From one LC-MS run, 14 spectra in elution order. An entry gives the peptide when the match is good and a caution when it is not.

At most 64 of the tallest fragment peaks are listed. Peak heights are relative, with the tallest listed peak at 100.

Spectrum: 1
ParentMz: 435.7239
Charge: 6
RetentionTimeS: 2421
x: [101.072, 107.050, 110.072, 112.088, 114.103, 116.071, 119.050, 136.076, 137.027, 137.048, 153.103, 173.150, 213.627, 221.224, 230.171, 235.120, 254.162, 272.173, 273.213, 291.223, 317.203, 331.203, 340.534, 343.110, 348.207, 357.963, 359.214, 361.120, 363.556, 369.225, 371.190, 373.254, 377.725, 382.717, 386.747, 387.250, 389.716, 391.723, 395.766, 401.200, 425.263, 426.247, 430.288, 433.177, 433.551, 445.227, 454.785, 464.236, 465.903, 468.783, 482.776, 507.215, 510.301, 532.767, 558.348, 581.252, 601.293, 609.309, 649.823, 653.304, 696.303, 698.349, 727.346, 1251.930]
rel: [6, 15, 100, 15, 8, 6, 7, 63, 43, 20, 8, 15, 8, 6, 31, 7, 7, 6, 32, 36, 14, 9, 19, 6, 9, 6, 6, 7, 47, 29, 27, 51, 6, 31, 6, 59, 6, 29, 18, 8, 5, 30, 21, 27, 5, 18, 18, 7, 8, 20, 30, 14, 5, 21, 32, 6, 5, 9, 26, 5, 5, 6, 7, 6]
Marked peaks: 116.071 (y_1), 272.173 (y_2), 369.225 (y_3), 464.236 (y_8 2+), 532.767 (y_9 2+), 601.293 (y_10 2+), 401.200 (y_10 3+), 649.823 (y_11 2+), 433.551 (y_11 3+), 698.349 (y_12 2+), 465.903 (y_12 3+), 359.214 (b_1), 387.250 (b_3 2+), 468.783 (b_4 2+), 254.162 (y_2-H2O), 510.301 (b_5-H3PO4 2+), 110.072 (immonium H), 112.088 (immonium R-NH3), 136.076 (immonium Y), 230.171 (whole tag)
Best candidate: (+229.16)-EGK(+229.16)YT(+79.97)PPPHHSGREEPRP
ID confidence: good
Alternative assignments: (+229.16)-EGK(+229.16)Y(+79.97)TPPPHHSGREEPRP, speculative
Positional isomers that this scan does not fully resolve.
Calculated monoisotopic mass: 2608.2953 Da
Mass error: +1.7 ppm
Matched intensity: 37%
Organism: Mus musculus

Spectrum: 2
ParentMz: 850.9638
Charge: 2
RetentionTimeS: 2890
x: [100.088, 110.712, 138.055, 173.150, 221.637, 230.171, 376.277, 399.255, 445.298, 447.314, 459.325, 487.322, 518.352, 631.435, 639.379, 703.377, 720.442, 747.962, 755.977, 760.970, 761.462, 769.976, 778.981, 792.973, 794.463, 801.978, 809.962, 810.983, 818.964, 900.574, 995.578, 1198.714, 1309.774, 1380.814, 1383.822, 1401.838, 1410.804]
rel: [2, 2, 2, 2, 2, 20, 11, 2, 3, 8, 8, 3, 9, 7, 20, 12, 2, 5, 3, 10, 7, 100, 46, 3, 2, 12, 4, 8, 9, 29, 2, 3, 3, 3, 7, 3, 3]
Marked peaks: 376.277 (y_1), 447.314 (y_2), 518.352 (y_3), 631.435 (y_4), 900.574 (y_7), 487.322 (b_2), 703.377 (b_4-H3PO4), 459.325 (a_2), 801.978 (p-H3PO4 2+), 818.964 (p-CH4SO 2+), 230.171 (whole tag)
Best candidate: (+229.16)-TRM(+15.99)S(+79.97)PATIAAK(+229.16)
ID confidence: firm
Calculated monoisotopic mass: 1699.9098 Da
Mass error: +1.9 ppm
Matched intensity: 34%
Organism: Mus musculus

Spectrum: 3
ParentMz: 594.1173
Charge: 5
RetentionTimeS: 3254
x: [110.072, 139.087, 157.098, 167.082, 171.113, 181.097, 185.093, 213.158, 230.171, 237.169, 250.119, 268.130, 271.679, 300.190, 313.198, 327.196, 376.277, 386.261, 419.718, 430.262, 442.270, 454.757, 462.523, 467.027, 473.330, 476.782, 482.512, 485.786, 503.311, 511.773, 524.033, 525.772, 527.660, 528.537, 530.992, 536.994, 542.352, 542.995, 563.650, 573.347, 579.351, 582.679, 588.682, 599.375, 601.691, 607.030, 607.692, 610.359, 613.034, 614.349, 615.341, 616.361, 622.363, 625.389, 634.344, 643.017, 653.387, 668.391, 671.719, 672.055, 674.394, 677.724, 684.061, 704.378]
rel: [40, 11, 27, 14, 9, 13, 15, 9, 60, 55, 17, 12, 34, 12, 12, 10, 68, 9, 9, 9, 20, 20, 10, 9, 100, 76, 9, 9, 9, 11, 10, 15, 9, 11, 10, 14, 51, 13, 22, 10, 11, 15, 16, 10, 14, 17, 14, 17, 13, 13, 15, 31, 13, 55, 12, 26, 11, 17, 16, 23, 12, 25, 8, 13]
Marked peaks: 376.277 (y_1), 473.330 (y_2), 237.169 (y_2 2+), 419.718 (y_5 2+), 614.349 (b_4), 442.270 (b_6 2+), 525.772 (b_7 2+), 615.341 (b_12 3+), 542.352 (y_3-H3PO4), 271.679 (y_3-H3PO4 2+), 476.782 (b_7-H3PO4 2+), 110.072 (immonium H), 230.171 (whole tag)
Best candidate: (+229.16)-AQGQIRS(+79.97)PTK(+229.16)THTPSPTS(+79.97)PK(+229.16)
ID confidence: tentative
Alternative assignments: (+229.16)-AQGQIRSPTK(+229.16)THTPS(+79.97)PTS(+79.97)PK(+229.16), speculative; (+229.16)-AQGQIRSPTK(+229.16)THT(+79.97)PSPTS(+79.97)PK(+229.16), speculative
Positional isomers that this scan does not fully resolve.
Organism: Mus musculus

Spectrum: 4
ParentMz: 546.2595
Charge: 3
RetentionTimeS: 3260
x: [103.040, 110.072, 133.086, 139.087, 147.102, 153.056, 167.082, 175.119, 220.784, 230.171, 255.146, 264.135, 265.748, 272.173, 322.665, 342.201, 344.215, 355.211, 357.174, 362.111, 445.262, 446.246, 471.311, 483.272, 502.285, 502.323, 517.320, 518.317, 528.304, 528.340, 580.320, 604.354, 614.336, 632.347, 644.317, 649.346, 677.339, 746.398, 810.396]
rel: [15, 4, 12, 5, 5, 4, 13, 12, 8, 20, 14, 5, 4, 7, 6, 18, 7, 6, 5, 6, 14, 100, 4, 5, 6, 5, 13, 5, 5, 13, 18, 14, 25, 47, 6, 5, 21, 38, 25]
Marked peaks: 175.119 (y_1), 272.173 (y_2), 644.317 (y_5), 322.665 (y_5 2+), 446.246 (b_2), 632.347 (b_4), 255.146 (y_2-NH3), 355.211 (y_3-CH4SO), 483.272 (y_4-CH4SO), 580.320 (y_5-CH4SO), 357.174 (y_6-H3PO4 2+), 810.396 (y_7-H3PO4), 614.336 (b_4-H2O), 517.320 (a_3), 604.354 (a_4), 362.111 (internal PPS(+79.97)), 230.171 (whole tag)
Best candidate: (+229.16)-TDVSPPS(+79.97)PQM(+15.99)PR
ID confidence: firm
Calculated monoisotopic mass: 1635.7531 Da
Mass error: +2.2 ppm
Matched intensity: 61%
Organism: Mus musculus

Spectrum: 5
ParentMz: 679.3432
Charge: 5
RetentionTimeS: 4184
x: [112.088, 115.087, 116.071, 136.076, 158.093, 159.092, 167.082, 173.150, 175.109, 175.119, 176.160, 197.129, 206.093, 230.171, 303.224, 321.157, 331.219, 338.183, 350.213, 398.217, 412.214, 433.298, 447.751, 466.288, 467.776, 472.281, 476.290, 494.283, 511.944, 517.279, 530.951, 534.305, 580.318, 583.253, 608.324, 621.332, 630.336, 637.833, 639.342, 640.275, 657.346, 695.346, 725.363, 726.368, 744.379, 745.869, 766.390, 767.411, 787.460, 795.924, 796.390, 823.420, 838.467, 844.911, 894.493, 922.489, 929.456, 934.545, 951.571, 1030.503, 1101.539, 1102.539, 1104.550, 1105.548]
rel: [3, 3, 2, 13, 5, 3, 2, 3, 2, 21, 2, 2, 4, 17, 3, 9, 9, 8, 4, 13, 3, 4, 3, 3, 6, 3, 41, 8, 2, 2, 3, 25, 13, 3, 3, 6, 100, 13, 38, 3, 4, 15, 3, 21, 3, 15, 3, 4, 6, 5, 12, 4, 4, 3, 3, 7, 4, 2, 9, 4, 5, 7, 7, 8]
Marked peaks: 433.298 (y_2), 787.460 (y_5), 472.281 (y_6 2+), 580.318 (y_8 2+), 637.833 (y_9 2+), 695.346 (y_10 2+), 745.869 (y_11 2+), 796.390 (y_12 2+), 844.911 (b_13 2+), 951.571 (b_7-H3PO4), 476.290 (b_7-H3PO4 2+), 767.411 (b_12-H3PO4 2+), 795.924 (b_13-H3PO4 2+), 583.253 (internal PPWSD), 640.275 (internal PPWSDG), 112.088 (immonium R-NH3), 159.092 (immonium W), 230.171 (whole tag)
Best candidate: (+229.16)-RAPTRGT(+79.97)PPWSDGLTTDDSERPQEGK(+229.16)
ID confidence: fair
Alternative assignments: (+229.16)-RAPT(+79.97)RGTPPWSDGLTTDDSERPQEGK(+229.16), speculative
Positional isomers that this scan does not fully resolve.
Organism: Mus musculus

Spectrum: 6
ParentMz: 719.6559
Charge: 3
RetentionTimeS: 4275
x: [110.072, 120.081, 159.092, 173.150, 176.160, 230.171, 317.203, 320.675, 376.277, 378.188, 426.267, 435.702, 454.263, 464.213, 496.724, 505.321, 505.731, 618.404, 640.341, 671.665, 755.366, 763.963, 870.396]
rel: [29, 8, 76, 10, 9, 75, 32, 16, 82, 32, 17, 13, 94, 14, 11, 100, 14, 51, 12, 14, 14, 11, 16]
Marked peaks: 376.277 (y_1), 505.321 (y_2), 618.404 (y_3), 317.203 (b_1), 454.263 (b_2), 640.341 (b_3), 320.675 (b_3 2+), 755.366 (b_4), 378.188 (b_4 2+), 870.396 (b_5), 435.702 (b_5 2+), 464.213 (b_6 2+), 505.731 (b_7-H3PO4 2+), 426.267 (a_2), 110.072 (immonium H), 159.092 (immonium W), 230.171 (whole tag)
Best candidate: (+229.16)-SHWDDGT(+79.97)NDSDLEK(+229.16)
ID confidence: fair
Alternative assignments: (+229.16)-SHWDDGTNDS(+79.97)DLEK(+229.16), speculative
Positional isomers that this scan does not fully resolve.
Organism: Mus musculus

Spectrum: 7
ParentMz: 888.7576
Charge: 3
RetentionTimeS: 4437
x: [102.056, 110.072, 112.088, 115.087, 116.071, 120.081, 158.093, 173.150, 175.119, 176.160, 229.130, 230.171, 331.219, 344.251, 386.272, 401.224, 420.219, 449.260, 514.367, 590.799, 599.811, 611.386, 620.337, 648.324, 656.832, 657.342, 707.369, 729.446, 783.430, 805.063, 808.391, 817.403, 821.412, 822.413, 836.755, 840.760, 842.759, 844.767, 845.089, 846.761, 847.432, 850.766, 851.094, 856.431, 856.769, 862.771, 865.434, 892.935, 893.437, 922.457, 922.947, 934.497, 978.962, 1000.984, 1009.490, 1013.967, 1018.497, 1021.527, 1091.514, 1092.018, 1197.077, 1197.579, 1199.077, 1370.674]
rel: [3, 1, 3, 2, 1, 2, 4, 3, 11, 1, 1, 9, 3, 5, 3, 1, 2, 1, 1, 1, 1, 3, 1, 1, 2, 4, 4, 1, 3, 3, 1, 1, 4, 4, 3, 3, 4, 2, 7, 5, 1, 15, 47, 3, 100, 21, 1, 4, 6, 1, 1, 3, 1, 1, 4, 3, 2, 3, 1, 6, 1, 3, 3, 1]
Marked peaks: 175.119 (y_1), 420.219 (y_4), 620.337 (y_6), 707.369 (y_7), 821.412 (y_8), 934.497 (y_9), 1021.527 (y_10), 386.272 (b_1), 401.224 (b_6 2+), 158.093 (y_1-NH3), 229.130 (y_2-NH3), 611.386 (b_4-H2O), 783.430 (b_6-H2O), 599.811 (b_9-NH3 2+), 656.832 (b_10-NH3 2+), 1013.967 (b_16-H2O 2+), 514.367 (a_3), 102.056 (immonium E), 112.088 (immonium R-NH3), 120.081 (immonium F), 230.171 (whole tag), 822.413 (y_8 isotope)
Best candidate: (+229.16)-RGVSGDREENS(+79.97)FSLNSSISSAR
ID confidence: fair
Alternative assignments: (+229.16)-RGVS(+79.97)GDREENSFSLNSSISSAR, speculative; (+229.16)-RGVSGDREENSFS(+79.97)LNSSISSAR, speculative
Positional isomers that this scan does not fully resolve.
Organism: Mus musculus

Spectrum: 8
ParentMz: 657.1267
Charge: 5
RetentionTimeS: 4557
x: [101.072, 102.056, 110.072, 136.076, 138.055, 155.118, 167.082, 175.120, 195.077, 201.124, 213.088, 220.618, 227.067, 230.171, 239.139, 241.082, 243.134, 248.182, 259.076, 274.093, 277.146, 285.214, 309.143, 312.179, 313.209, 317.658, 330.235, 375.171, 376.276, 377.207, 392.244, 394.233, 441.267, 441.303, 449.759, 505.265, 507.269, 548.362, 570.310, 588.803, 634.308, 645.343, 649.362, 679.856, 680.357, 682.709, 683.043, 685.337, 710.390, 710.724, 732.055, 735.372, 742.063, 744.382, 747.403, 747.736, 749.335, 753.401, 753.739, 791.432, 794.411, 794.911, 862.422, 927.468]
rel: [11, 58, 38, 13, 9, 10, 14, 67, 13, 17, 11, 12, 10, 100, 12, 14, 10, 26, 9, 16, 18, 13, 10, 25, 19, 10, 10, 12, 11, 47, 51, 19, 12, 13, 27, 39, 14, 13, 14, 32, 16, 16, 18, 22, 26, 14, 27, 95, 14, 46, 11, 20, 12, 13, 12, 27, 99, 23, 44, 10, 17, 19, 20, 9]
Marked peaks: 175.120 (y_1), 312.179 (y_2), 392.244 (y_4 2+), 449.759 (y_5 2+), 507.269 (y_6 2+), 588.803 (y_7 2+), 645.343 (y_8 2+), 377.207 (b_1), 505.265 (b_2), 634.308 (b_3), 749.335 (b_4), 862.422 (b_5), 679.856 (y_9-H3PO4 2+), 794.411 (y_11-H3PO4 2+), 441.267 (b_2-CH4SO), 570.310 (b_3-CH4SO), 685.337 (b_4-CH4SO), 927.468 (b_6-CH4SO), 101.072 (immonium Q), 102.056 (immonium E), 110.072 (immonium H), 136.076 (immonium Y), 230.171 (whole tag), 680.357 (y_9-H3PO4 2+ isotope), 794.911 (y_11-H3PO4 2+ isotope)
Best candidate: (+229.16)-M(+15.99)QEDIEM(+15.99)TK(+229.16)TQS(+79.97)IYDDK(+229.16)NHR
ID confidence: good
Alternative assignments: (+229.16)-M(+15.99)QEDIEM(+15.99)TK(+229.16)T(+79.97)QSIYDDK(+229.16)NHR, speculative
Positional isomers that this scan does not fully resolve.
Calculated monoisotopic mass: 3280.5714 Da
Mass error: +7.8 ppm
Matched intensity: 59%

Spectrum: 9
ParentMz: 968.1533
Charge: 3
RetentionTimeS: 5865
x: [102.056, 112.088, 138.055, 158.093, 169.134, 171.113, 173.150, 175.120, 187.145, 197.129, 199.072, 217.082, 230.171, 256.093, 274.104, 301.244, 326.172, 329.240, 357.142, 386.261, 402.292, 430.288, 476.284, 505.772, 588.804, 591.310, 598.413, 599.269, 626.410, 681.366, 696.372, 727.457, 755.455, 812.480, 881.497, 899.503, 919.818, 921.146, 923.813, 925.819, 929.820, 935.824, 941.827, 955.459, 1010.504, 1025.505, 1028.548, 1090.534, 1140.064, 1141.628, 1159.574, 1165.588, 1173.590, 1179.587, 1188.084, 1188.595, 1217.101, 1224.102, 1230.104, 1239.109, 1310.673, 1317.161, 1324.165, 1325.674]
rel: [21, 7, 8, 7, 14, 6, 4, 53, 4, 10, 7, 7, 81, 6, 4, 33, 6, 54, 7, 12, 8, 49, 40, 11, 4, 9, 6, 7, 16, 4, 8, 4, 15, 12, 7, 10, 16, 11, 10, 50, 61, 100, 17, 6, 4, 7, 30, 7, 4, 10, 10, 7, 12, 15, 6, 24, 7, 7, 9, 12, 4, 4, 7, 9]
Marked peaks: 175.120 (y_1), 476.284 (y_4), 591.310 (y_5), 329.240 (b_1), 430.288 (b_2), 626.410 (b_4), 755.455 (b_5), 812.480 (b_6), 899.503 (b_7), 1028.548 (b_8), 1141.628 (b_9), 158.093 (y_1-NH3), 588.804 (y_11-H3PO4 2+), 1025.505 (y_20-H3PO4 2+), 1188.084 (y_23-H3PO4 2+), 881.497 (b_7-H2O), 301.244 (a_1), 402.292 (a_2), 598.413 (a_4), 727.457 (a_5), 256.093 (internal EGS-H2O), 274.104 (internal EGS), 326.172 (internal PVE), 599.269 (internal PVEGSE), 102.056 (immonium E), 112.088 (immonium R-NH3), 230.171 (whole tag)
Best candidate: (+229.16)-VTPVEGSEIGSETLS(+79.97)VSSSRDSTLR
ID confidence: speculative
Alternative assignments: (+229.16)-VTPVEGSEIGSETLSVSS(+79.97)SRDSTLR, speculative; (+229.16)-VTPVEGSEIGSETLSVS(+79.97)SSRDSTLR, speculative; (+229.16)-VTPVEGSEIGSETLSVSSS(+79.97)RDSTLR, speculative
Positional isomers that this scan does not fully resolve.
Organism: Mus musculus

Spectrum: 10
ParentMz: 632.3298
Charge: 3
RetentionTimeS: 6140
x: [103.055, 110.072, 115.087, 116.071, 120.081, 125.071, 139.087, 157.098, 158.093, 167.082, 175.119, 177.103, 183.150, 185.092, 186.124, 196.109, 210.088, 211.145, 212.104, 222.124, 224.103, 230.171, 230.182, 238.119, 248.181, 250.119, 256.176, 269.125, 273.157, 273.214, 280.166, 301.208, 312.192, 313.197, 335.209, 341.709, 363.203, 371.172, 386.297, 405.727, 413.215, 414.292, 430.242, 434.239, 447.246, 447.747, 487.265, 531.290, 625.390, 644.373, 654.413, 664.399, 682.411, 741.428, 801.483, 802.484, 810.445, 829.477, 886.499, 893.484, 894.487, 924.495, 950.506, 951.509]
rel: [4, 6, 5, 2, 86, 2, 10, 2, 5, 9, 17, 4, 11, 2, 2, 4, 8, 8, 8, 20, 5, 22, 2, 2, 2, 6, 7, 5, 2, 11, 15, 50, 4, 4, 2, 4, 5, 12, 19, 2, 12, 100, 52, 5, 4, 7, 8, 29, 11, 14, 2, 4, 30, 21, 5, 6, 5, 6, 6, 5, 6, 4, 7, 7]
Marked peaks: 175.119 (y_1), 430.242 (y_4), 531.290 (y_5), 644.373 (y_6), 741.428 (y_7), 301.208 (b_1), 414.292 (b_2), 625.390 (b_4), 682.411 (b_5), 829.477 (b_6), 886.499 (b_7), 158.093 (y_1-NH3), 413.215 (y_4-NH3), 810.445 (y_8-H3PO4), 405.727 (y_8-H3PO4 2+), 664.399 (b_5-H2O), 273.214 (a_1), 386.297 (a_2), 654.413 (a_5), 801.483 (a_6), 157.098 (internal PS-CO), 167.082 (internal PS-H2O), 183.150 (internal IP-CO), 185.092 (internal PS), 211.145 (internal IP), 212.104 (internal PN), 269.125 (internal PNG), 312.192 (internal PLT), 120.081 (immonium F), 230.171 (whole tag)
Best candidate: (+229.16)-AIPNGFGTS(+79.97)PLTPSAR
ID confidence: firm
Calculated monoisotopic mass: 1893.9553 Da
Mass error: +6.5 ppm
Matched intensity: 74%
Organism: Mus musculus

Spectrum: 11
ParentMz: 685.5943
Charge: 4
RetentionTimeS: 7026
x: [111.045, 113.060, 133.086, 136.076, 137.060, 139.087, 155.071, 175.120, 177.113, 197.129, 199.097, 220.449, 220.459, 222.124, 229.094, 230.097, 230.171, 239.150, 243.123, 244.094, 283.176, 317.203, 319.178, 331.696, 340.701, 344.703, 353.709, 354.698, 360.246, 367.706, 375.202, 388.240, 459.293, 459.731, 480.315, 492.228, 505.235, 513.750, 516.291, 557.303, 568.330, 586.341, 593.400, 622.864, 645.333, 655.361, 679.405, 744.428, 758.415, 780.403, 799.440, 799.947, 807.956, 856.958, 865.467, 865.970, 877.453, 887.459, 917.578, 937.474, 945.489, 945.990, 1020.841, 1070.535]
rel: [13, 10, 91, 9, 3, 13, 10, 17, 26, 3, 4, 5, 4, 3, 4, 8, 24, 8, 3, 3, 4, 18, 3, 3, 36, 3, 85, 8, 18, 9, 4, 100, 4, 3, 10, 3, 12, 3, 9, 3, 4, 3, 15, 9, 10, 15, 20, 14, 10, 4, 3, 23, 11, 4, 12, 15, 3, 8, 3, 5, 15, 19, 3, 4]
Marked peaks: 175.120 (y_1), 516.291 (y_4), 645.333 (y_5), 758.415 (y_6), 887.459 (y_7), 622.864 (y_8 2+), 679.405 (y_9 2+), 807.956 (y_11 2+), 865.467 (y_12 2+), 945.489 (y_13 2+), 317.203 (b_1), 388.240 (b_2), 586.341 (b_4), 799.440 (y_11-NH3 2+), 856.958 (y_12-NH3 2+), 568.330 (b_4-H2O), 655.361 (b_5-H3PO4), 360.246 (a_2), 230.171 (whole tag), 865.970 (y_12 2+ isotope), 945.990 (y_13 2+ isotope)
Best candidate: (+229.16)-SAPTS(+79.97)PC(+57.02)DQELK(+229.16)ELENNIR
ID confidence: good
Calculated monoisotopic mass: 2738.3352 Da
Mass error: +4.7 ppm
Matched intensity: 41%
Organism: Mus musculus

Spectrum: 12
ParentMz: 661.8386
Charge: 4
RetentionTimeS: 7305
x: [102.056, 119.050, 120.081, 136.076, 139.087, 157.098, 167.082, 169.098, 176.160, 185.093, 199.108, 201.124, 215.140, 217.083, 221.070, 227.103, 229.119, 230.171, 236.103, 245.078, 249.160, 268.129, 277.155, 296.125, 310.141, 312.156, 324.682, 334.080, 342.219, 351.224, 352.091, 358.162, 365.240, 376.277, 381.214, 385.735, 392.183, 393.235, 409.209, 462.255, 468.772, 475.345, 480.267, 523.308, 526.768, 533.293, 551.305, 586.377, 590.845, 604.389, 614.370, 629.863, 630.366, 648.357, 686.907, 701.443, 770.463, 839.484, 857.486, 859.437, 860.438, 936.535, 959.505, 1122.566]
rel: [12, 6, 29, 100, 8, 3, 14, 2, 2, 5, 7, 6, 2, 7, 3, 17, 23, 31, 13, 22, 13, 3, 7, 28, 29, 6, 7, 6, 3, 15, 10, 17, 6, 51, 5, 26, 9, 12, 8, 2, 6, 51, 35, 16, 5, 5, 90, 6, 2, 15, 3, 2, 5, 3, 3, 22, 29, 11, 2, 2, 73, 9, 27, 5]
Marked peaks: 376.277 (y_1), 475.345 (y_2), 604.389 (y_3), 701.443 (y_4), 351.224 (y_4 2+), 526.768 (y_7 2+), 393.235 (b_1), 480.267 (b_2), 551.305 (b_3), 648.357 (b_4), 860.438 (b_6), 959.505 (b_7), 1122.566 (b_8), 586.377 (y_3-H2O), 342.219 (y_4-H2O 2+), 770.463 (y_5-H3PO4), 385.735 (y_5-H3PO4 2+), 462.255 (b_2-H2O), 533.293 (b_3-H2O), 365.240 (a_1), 523.308 (a_3), 157.098 (internal PS-CO), 167.082 (internal PS-H2O), 169.098 (internal AP), 185.093 (internal PS), 199.108 (internal PE-CO), 201.124 (internal LD-CO), 217.083 (internal DE-CO), 227.103 (internal PE), 229.119 (internal LD), 245.078 (internal DE), 249.160 (internal YL-CO), 277.155 (internal YL), 310.141 (internal PPD), 312.156 (internal PDV), 334.080 (internal PSS(+79.97)-H2O), 352.091 (internal PSS(+79.97)), 358.162 (internal LDE), 392.183 (internal YLD), 409.209 (internal PPDV), 102.056 (immonium E), 136.076 (immonium Y), 230.171 (whole tag)
Best candidate: (+229.16)-YSAPPDVYLDEIPSS(+79.97)PEVK(+229.16)
ID confidence: firm
Calculated monoisotopic mass: 2643.3127 Da
Mass error: +4.8 ppm
Matched intensity: 85%
Organism: Mus musculus

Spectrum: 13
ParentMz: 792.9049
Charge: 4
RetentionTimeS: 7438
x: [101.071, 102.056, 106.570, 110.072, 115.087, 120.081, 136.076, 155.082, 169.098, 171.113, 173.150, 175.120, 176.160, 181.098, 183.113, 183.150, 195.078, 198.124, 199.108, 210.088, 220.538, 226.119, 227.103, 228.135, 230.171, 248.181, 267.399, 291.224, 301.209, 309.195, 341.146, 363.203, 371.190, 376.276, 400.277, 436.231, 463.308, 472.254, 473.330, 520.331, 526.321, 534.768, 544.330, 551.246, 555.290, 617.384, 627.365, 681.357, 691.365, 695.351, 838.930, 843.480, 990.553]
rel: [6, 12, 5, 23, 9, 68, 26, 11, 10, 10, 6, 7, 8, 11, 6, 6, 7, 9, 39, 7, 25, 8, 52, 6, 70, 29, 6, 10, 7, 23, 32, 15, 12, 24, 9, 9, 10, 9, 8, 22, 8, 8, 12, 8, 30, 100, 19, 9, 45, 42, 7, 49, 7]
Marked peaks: 376.276 (y_1), 463.308 (y_2), 520.331 (y_3), 617.384 (y_4), 309.195 (y_4 2+), 843.480 (y_6), 990.553 (y_7), 301.209 (b_1), 400.277 (b_2), 544.330 (b_4), 691.365 (b_5), 526.321 (b_4-H2O), 627.365 (b_5-CH4SO), 341.146 (internal PEN), 472.254 (internal NLFP), 681.357 (internal PENLNL), 102.056 (immonium E), 120.081 (immonium F), 230.171 (whole tag)
Best candidate: (+229.16)-AVGSM(+15.99)PT(+79.97)AGSAGSVPENLNLFPEPGSK(+229.16)
ID confidence: fair
Alternative assignments: (+229.16)-AVGSM(+15.99)PTAGS(+79.97)AGSVPENLNLFPEPGSK(+229.16), speculative; (+229.16)-AVGSM(+15.99)PTAGSAGS(+79.97)VPENLNLFPEPGSK(+229.16), speculative
Positional isomers that this scan does not fully resolve.
Organism: Mus musculus

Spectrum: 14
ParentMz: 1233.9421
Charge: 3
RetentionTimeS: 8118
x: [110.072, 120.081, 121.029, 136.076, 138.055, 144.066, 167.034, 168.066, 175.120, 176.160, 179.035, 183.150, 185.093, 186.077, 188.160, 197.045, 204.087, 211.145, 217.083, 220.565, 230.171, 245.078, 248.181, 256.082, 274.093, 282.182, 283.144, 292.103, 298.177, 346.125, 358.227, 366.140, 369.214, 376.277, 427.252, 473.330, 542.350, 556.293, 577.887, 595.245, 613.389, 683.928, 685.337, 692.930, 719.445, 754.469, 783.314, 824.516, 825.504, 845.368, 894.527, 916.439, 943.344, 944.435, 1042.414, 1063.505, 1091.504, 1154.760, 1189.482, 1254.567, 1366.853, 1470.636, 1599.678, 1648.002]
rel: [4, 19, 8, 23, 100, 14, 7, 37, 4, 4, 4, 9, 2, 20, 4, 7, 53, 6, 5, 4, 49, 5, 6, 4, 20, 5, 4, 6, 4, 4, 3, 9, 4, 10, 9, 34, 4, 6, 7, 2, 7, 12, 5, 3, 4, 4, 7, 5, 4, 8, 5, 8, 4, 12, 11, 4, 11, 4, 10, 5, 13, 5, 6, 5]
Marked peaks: 376.277 (y_1), 473.330 (y_2), 358.227 (b_2), 783.314 (b_5), 943.344 (b_6), 1042.414 (b_7), 1189.482 (b_8), 542.350 (y_3-H3PO4), 613.389 (y_4-H3PO4), 1154.760 (y_7-H3PO4), 577.887 (y_7-H3PO4 2+), 1366.853 (y_9-H3PO4), 683.928 (y_9-H3PO4 2+), 719.445 (y_10-H3PO4 2+), 824.516 (y_12-H3PO4 2+), 427.252 (b_3-H3PO4), 556.293 (b_4-H3PO4), 685.337 (b_5-H3PO4), 845.368 (b_6-H3PO4), 944.435 (b_7-H3PO4), 1091.504 (b_8-H3PO4), 1254.567 (b_9-H3PO4), 1470.636 (b_11-H3PO4), 1599.678 (b_12-H3PO4), 282.182 (internal PLA), 298.177 (internal SPL), 346.125 (internal TDE), 369.214 (internal ASPL), 754.469 (internal PDLAK(+229.16)), 825.504 (internal PDLAK(+229.16)A), 120.081 (immonium F), 136.076 (immonium Y), 230.171 (whole tag)
Best candidate: (+229.16)-AGS(+79.97)EEC(+57.02)VFYTDEVASPLAPDLAK(+229.16)AS(+79.97)PK(+229.16)
ID confidence: firm
Calculated monoisotopic mass: 3698.7800 Da
Mass error: +6.6 ppm
Matched intensity: 46%
Organism: Mus musculus

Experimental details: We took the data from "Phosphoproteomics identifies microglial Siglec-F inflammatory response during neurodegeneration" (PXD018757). Sample origin: Mus musculus. Phosphoproteomics of mouse models of neurodegeneration (CK-p25, 5XFAD, Tau P301S) in hippocampus and cortex, compared with wild-type or control mice. TMT-multiplexed peptides were enriched for phosphotyrosine, MAPK/CDK substrate motifs or global phosphopeptides. Recorded for this sample: method: TMT labelled, phosphopeptide enrichment, LC-MS/MS. Proteins were digested with trypsin. Fragmentation mode: HCD.